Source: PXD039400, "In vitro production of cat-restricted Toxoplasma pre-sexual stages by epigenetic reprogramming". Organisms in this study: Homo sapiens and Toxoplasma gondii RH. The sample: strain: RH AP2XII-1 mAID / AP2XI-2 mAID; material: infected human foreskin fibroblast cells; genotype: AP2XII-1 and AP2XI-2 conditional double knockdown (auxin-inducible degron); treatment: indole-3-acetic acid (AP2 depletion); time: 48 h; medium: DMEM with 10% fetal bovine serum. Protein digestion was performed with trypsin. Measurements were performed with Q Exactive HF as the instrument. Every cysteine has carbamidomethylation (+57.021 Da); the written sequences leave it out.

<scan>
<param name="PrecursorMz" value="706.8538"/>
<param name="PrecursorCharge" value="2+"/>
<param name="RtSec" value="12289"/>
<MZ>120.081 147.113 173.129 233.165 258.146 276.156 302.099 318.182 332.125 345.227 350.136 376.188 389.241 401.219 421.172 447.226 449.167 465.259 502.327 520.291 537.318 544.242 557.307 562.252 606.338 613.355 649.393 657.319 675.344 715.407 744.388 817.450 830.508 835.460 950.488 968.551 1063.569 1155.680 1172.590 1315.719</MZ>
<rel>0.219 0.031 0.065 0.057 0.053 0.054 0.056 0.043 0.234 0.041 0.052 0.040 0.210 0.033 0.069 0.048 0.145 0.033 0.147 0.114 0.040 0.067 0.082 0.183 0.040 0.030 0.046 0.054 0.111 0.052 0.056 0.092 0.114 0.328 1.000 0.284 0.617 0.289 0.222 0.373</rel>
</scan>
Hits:
1. DSFLDEGFILEK, 0.99
PTMs: none
Monoisotopic mass: 1411.6871 Da
Precursor mass error: +4.2 ppm
Intensity explained: 59%
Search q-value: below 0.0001
Organism: Toxoplasma gondii
Measured neutral mass: 1411.693 Da
Order taken from the database: D1-F3, E6-G7
Marked peaks:
ion	m/z
y8	950.49
y9	1063.57
y7	835.46
b3-18	332.13
Imm-F	120.08
y3	389.24
y4	502.33
DEGF internal	449.17
y7-18	817.45
DEG internal	302.10
y2	276.16
y2-18	258.15
b3	350.14
EGFI internal	447.23
y5	649.39
GFI internal	318.18
FLD internal	376.19
y1	147.11